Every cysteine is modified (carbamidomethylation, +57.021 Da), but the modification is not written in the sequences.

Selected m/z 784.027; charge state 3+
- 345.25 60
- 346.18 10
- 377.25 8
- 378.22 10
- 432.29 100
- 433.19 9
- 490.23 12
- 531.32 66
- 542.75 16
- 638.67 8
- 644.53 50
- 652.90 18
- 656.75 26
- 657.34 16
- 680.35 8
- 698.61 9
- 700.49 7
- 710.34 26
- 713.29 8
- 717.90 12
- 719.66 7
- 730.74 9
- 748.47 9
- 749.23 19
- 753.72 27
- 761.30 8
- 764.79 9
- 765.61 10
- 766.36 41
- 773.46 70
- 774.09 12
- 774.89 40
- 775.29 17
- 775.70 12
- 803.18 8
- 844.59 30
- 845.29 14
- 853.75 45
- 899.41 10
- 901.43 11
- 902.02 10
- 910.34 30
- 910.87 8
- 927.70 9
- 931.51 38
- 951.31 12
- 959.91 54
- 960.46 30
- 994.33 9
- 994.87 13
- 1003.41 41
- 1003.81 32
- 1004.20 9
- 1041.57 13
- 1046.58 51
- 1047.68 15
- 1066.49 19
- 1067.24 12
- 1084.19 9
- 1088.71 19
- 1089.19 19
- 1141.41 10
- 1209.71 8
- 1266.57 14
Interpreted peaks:
mz,ion
345.25,y3 +GLR
432.29,y4 +S
531.32,y5 +V
644.53,y6 +L
773.46,y7 +E
844.59,y8 +A
931.51,y9 +S
1046.58,y10 +D
1209.71,y11 +Y
1266.57,y12 +G
713.29,b6
899.41,b8 +AD
542.75,b10 2+ +NA
1141.41,b11 +G
652.90,b12 2+ +Y
710.34,b13 2+ +D
853.75,b16 2+ +SAE
910.34,b17 2+ +L
959.91,b18 2+ +V
1003.41,b19 2+ +S
1088.71,b21 2+ +GL
766.36,b7-H2O
901.43,b17-H2O 2+
1066.49,y20 2+ or b10-H2O
433.19,y4 isotope
1047.68,y10 isotope
Top hit: AM(+15.99)PM(+15.99)HIADNAGYDSAELVSGLR
Confidence in the match: 0.99
Runners-up: -
Mods: oxidation on M2 and oxidation on M4
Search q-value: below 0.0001
Source protein: CCT-beta (AB1Y20_021935, A0AB34JHG8)
Protein positions: 446-467
Order not shown by the fragments: A1-I6, A7-D8, N9-A10, G20-L21

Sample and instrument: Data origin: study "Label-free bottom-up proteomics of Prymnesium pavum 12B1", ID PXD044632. Taxonomy: Prymnesium parvum. Protein cleavage by trypsin. Fragmentation: CID; instrument: Orbitrap Fusion. Low-resolution MS/MS; allow 0.5 m/z on fragment masses.